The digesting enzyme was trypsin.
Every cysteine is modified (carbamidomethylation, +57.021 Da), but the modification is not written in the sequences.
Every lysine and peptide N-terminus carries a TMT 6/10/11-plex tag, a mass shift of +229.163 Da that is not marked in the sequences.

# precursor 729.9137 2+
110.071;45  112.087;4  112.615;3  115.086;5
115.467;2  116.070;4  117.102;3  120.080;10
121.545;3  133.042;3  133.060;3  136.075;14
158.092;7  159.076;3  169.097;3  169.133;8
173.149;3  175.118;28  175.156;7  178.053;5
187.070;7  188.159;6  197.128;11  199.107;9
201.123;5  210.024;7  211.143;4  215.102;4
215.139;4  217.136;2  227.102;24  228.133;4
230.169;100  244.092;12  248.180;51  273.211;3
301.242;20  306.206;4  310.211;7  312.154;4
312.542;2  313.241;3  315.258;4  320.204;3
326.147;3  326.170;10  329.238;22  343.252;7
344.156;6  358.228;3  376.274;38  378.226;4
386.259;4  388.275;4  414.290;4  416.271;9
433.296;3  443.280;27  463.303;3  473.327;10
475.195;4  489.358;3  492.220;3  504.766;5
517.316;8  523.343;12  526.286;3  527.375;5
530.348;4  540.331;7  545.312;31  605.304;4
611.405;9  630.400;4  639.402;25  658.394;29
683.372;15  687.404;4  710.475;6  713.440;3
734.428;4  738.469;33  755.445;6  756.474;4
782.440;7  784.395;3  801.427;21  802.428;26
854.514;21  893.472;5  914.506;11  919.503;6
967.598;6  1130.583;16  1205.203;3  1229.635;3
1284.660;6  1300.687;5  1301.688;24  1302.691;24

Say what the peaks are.
- R-NH3 immonium, 112.09
- y1-NH3, 158.09
- y1, 175.12
- cleaved tag, 230.17
- a1, 301.24
- internal LPV, 310.21
- b1, 329.24
- y3-NH3, 344.16
- a2, 388.28
- b2, 416.27
- y4-NH3, 475.20
- y4, 492.22
- a3, 517.32
- b3, 545.31
- y5, 605.30
- a4, 630.40
- b4, 658.39
- b5, 755.45
- y7-NH3, 784.40
- y7, 801.43
- b6, 854.51
- y8, 914.51
- b7, 967.60
- y10, 1130.58

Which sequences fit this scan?
VSELPVLMGER 99%

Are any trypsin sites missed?
Zero.

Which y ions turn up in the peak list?
y1, y4, y5, y7, y8 and y10.

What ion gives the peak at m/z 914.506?
The ion y8 accounts for m/z 914.506: the last 8 residues (LPVLMGER), charge 1+.

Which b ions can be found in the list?
b1, b2, b3, b4, b5, b6 and b7.